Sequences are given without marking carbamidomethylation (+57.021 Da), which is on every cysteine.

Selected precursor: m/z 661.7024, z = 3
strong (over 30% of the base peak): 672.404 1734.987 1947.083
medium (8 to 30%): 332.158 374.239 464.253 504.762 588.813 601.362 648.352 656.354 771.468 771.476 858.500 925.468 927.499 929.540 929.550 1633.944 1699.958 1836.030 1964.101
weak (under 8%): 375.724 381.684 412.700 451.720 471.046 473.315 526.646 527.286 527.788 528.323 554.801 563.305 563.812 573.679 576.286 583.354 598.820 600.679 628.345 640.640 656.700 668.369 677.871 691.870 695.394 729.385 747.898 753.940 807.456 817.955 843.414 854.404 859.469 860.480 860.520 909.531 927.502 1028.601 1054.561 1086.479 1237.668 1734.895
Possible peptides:
- FTTGAVGHALVASVAQVNLK (99%)
Mods: none | Precursor mass error: -4.8 ppm | Explained intensity: 52% | Backbone bonds with an ion: 11 of 19 | Taxon: Caulobacter vibrioides
Interpreted peaks:
332.158 → b3-H2O
374.239 → y3
412.700 → b9-H2O 2+
473.315 → y4
527.788 → b11 2+
563.305 → b12 2+
563.812 → b12 2+ 13C
601.362 → y5
656.354 → b14 2+
672.404 → y6
691.870 → b15 2+
695.394 → y14-NH3 2+
771.476 → y7
858.500 → y8
859.469 → y18-NH3 2+
929.540 → y9
1028.601 → y10
1054.561 → b11
1633.944 → y17
1734.987 → y18
1836.030 → y19

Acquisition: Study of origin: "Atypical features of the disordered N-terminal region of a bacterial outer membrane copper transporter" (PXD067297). This sample is of Caulobacter vibrioides NA1000 origin. Sample details: strain: NA1000; medium: PYE. Proteins were digested with trypsin. Source instrument: timsTOF Pro.